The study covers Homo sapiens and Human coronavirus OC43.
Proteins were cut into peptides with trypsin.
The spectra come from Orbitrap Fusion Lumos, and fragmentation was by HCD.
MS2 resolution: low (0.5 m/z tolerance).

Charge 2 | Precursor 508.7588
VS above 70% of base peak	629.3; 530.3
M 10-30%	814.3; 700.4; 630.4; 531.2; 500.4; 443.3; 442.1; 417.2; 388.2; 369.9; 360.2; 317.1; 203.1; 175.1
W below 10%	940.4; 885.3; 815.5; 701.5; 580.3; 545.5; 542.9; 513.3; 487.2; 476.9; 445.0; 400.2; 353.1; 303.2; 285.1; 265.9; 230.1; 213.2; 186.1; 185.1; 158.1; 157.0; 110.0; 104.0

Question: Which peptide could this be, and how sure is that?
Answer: {"SDNAVLNQR": "99%"}

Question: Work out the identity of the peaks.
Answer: 157.0 y1-H2O | 158.1 y1-NH3 | 175.1 y1 | 185.1 b2-H2O | 186.1 b2-NH3 | 203.1 b2 | 265.9 y4++ | 285.1 y2-H2O | 303.2 y2 | 317.1 b3 | 388.2 b4 | 400.2 y3-NH3 | 417.2 y3 | 487.2 b5 | 513.3 y4-NH3 | 530.3 y4 | 531.2 y4 13C | 629.3 y5 | 630.4 y5 13C | 700.4 y6 | 701.5 y6 13C | 814.3 y7 or a8

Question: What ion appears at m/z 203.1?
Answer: Ion: b2. m/z: 203.1. Corresponds to the first 2 residues (SD), charge 1+.

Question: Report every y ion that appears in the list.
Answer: y1, y2, y3, y4, y5 and y6.

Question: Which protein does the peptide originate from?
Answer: Coiled-coil domain-containing protein 125 (CCDC125, Q86Z20, Homo sapiens), residues 230 to 238.